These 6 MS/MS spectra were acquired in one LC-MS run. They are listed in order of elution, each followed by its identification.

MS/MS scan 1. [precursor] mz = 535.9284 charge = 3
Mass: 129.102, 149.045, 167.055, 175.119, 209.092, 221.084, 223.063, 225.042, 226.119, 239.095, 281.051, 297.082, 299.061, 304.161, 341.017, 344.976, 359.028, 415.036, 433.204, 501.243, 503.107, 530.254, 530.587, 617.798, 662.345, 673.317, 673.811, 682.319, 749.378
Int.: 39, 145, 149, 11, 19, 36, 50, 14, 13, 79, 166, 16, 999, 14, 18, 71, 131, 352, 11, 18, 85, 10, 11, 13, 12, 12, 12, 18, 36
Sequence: NKEEDLQSTKEER
P(correct): 90%
Molecular formula: C64H108N20O28; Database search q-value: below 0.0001; Protein's organism: Homo sapiens
Peak identities:
175.119 → y1
304.161 → y2
433.204 → y3
662.345 → y5
749.378 → y6
617.798 → y10 2+
682.319 → y11 2+
673.317 → y11-H2O 2+
673.811 → y11-NH3 2+
226.119 → b2-NH3
530.254 → prec-NH3 3+
530.587 → prec-NH3 3+ isotope

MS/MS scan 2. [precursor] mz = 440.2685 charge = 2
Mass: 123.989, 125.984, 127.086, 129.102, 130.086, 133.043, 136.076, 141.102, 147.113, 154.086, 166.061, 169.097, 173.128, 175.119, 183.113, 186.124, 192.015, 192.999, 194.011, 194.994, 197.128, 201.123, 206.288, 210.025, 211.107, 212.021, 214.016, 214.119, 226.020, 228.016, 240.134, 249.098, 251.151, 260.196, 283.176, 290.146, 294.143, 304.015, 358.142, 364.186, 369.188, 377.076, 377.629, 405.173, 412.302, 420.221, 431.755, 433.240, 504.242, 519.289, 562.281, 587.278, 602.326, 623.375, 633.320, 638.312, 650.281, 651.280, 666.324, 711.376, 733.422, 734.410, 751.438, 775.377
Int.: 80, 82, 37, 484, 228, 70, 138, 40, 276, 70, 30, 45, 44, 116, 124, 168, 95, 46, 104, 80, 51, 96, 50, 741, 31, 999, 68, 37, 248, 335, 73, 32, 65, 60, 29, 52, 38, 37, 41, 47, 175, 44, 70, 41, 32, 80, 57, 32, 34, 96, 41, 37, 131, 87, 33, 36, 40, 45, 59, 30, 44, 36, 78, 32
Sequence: KQSLYLK
P(correct): 98%
Molecular formula: C41H70N10O11; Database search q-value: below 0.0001; Protein's organism: Homo sapiens
Peak identities:
147.113 → y1
260.196 → y2
623.375 → y5
751.438 → y6
733.422 → b6
129.102 → y1-H2O
130.086 → y1-NH3
734.410 → y6-NH3
240.134 → b2-NH3
602.326 → b5-H2O
431.755 → prec-NH3 2+
136.076 → Y immonium

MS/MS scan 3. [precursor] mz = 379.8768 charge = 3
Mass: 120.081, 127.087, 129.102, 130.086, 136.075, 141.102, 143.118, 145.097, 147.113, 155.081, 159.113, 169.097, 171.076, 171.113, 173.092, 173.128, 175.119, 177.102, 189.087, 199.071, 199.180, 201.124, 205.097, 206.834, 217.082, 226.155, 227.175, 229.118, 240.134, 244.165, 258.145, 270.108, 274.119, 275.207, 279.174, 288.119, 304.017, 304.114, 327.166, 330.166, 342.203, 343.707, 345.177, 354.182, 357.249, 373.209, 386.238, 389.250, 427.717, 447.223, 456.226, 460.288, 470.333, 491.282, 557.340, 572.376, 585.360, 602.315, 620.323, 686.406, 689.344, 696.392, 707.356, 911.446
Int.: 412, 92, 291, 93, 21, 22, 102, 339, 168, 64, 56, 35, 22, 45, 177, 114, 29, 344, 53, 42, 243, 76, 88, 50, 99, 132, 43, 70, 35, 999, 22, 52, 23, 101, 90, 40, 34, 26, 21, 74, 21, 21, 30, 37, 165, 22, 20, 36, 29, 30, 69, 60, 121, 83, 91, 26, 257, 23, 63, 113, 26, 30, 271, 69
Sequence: LLGFSESEKK
P(correct): 99%
Molecular formula: C51H84N12O17; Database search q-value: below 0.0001; Protein's organism: Homo sapiens
Peak identities:
147.113 → y1
275.207 → y2
491.282 → y4
620.323 → y5
707.356 → y6
354.182 → y6 2+
427.717 → y7 2+
911.446 → y8
456.226 → y8 2+
227.175 → b2
129.102 → y1-H2O
130.086 → y1-NH3
386.238 → y3-H2O
602.315 → y5-H2O
689.344 → y6-H2O
345.177 → y6-H2O 2+
447.223 → y8-H2O 2+
199.180 → a2
304.114 → internal SES
120.081 → F immonium
Apparently also in the isolation window: ATDILPK/2 at m/z 379.23, with b2 173.092, y2 244.165, b3 288.119, y3 357.249, y4 470.333, y5 585.360, y6 686.406

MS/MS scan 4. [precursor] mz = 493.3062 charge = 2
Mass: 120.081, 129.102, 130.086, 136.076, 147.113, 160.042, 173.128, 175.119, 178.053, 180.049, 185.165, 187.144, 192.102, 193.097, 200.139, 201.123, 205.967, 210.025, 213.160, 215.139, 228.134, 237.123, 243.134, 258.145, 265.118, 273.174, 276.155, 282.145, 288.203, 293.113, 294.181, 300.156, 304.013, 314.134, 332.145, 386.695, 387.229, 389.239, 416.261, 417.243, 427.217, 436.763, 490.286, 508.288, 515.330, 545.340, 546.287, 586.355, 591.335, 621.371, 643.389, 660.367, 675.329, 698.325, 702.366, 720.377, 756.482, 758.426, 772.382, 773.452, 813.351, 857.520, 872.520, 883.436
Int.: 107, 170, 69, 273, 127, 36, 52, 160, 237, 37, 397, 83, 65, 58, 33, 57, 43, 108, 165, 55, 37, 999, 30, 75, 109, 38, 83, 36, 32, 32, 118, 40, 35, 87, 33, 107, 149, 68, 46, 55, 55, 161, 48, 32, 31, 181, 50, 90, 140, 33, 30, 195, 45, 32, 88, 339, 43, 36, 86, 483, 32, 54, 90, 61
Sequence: IVLDKLER
P(correct): 99%
Molecular formula: C44H80N12O13; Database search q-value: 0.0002; Protein's organism: Homo sapiens
Peak identities:
175.119 → y1
417.243 → y3
545.340 → y4
273.174 → y4 2+
660.367 → y5
773.452 → y6
387.229 → y6 2+
872.520 → y7
436.763 → y7 2+
213.160 → b2
185.165 → a2
Apparently also in the isolation window: TYETTLEK/2 at m/z 492.75, with y1 147.113, b2 265.118, y2 276.155, y3 389.239, y4 490.286, y5 591.335, y6 720.377, y7 883.436

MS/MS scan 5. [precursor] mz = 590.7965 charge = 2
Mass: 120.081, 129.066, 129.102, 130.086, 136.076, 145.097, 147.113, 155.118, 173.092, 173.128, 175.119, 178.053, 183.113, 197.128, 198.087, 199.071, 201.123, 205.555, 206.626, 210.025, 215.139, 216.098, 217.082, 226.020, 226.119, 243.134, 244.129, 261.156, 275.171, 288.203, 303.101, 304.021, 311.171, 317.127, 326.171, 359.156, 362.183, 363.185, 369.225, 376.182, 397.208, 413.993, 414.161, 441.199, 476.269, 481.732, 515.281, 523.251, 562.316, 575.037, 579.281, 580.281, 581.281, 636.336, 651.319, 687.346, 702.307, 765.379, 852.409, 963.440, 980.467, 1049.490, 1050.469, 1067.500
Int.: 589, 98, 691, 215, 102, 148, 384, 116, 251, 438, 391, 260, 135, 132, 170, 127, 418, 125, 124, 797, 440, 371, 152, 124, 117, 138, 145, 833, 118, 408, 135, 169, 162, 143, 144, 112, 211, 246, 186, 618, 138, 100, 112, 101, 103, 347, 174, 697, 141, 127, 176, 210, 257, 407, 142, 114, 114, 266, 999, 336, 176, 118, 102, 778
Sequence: ISQSELFDNK
P(correct): 99%
Molecular formula: C51H81N13O19; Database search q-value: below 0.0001; Protein's organism: Homo sapiens
Peak identities:
147.113 → y1
261.156 → y2
376.182 → y3
523.251 → y4
636.336 → y5
765.379 → y6
852.409 → y7
980.467 → y8
1067.500 → y9
201.123 → b2
129.102 → y1-H2O
130.086 → y1-NH3
244.129 → y2-NH3
359.156 → y3-NH3
963.440 → y8-NH3
481.732 → y8-H2O 2+
1049.490 → y9-H2O
1050.469 → y9-NH3
183.113 → b2-H2O
311.171 → b3-H2O
173.128 → a2
198.087 → internal SQ-H2O
199.071 → internal SE-H2O
215.139 → internal EL-CO
216.098 → internal SQ
217.082 → internal SE
243.134 → internal EL
120.081 → F immonium

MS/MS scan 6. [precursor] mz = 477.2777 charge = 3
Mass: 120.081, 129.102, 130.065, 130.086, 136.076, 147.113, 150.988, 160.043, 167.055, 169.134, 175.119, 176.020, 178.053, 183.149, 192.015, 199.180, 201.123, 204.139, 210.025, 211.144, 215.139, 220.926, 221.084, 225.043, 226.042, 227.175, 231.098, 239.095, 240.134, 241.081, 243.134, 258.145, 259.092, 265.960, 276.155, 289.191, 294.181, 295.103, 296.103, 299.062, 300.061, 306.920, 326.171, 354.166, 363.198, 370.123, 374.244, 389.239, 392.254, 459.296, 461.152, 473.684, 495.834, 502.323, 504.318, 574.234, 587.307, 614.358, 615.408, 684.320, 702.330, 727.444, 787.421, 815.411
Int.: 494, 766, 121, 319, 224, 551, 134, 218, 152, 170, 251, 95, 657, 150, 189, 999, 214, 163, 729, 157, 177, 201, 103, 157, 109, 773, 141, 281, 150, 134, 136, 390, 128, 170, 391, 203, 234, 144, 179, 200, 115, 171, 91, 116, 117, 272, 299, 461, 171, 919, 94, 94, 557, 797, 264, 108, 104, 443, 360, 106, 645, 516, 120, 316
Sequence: KLTEDDLILLEK
P(correct): 99%
Molecular formula: C64H112N14O22; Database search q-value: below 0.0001; Protein's organism: Homo sapiens
Peak identities:
147.113 → y1
276.155 → y2
389.239 → y3
502.323 → y4
615.408 → y5
363.198 → y9 3+
587.307 → b5
702.330 → b6
815.411 → b7
129.102 → y1-H2O
130.086 → y1-NH3
258.145 → y2-H2O
684.320 → b6-H2O
787.421 → a7
461.152 → internal TEDD

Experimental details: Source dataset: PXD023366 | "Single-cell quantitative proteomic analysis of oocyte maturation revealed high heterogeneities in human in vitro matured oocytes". The material is from Homo sapiens. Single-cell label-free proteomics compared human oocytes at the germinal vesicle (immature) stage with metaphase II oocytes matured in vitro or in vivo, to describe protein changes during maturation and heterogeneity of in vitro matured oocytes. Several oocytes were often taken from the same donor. The sample: material: oocyte (single cell); time: metaphase II; treatment: in vitro maturation. Proteolytic enzyme: trypsin. Recorded with HCD fragmentation (instrument: Q Exactive HF).